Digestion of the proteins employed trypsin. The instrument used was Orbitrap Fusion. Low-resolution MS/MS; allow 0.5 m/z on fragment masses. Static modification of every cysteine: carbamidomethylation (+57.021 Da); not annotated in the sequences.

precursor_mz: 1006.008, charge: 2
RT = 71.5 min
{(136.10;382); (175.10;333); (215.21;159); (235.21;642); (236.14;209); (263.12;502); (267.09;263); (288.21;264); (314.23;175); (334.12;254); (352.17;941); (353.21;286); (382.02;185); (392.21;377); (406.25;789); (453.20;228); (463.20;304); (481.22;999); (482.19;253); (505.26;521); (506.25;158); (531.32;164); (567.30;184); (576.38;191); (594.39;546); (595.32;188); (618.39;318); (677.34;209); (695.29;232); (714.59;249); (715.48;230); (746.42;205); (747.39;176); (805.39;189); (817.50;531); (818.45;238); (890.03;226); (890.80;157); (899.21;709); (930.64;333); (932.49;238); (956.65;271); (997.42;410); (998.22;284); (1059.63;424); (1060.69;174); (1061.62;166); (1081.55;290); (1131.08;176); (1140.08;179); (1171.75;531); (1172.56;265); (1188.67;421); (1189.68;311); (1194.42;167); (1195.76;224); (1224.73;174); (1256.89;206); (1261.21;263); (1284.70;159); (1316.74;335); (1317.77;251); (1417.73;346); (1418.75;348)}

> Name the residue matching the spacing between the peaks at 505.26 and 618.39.
The interval measures 113.13 and matches leucine or isoleucine (L/I), residue mass 113.08.

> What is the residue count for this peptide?
Peptide length = 18 residues.

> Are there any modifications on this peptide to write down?
No, there is none to report.

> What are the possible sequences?
#1 VDHELTQEEIAQLVGSSR [confident, 99%]

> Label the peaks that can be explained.
175.10 -> y1 | 215.21 -> b2 | 334.12 -> b3-H2O | 352.17 -> b3 | 353.21 -> b3 M+1 | 406.25 -> y4 | 453.20 -> a4 | 463.20 -> b4-H2O | 481.22 -> b4 | 482.19 -> b4 M+1 | 505.26 -> y5 | 506.25 -> y5 M+1 | 576.38 -> b5-H2O | 594.39 -> b5 | 595.32 -> b5 M+1 | 618.39 -> y6 | 677.34 -> b6-H2O | 695.29 -> b6 | 746.42 -> y7 | 805.39 -> b7-H2O | 817.50 -> y8 | 818.45 -> y8 M+1 | 890.03 -> y16-H2O^2 | 899.21 -> y16^2 | 930.64 -> y9 | 956.65 -> y17^2 | 997.42 -> parent-H2O^2 | 1059.63 -> y10 | 1060.69 -> y10 M+1 | 1081.55 -> b9 | 1188.67 -> y11 | 1189.68 -> y11 M+1 | 1316.74 -> y12 | 1317.77 -> y12 M+1 | 1417.73 -> y13 | 1418.75 -> y13 M+1

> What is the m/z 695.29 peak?
The ion b6 accounts for m/z 695.29: the first 6 residues (VDHELT), charge 1+.

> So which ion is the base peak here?
For m/z 481.22, the assignment is b4: the first 4 residues (VDHE), charge 1+.

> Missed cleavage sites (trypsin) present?
No missed cleavages.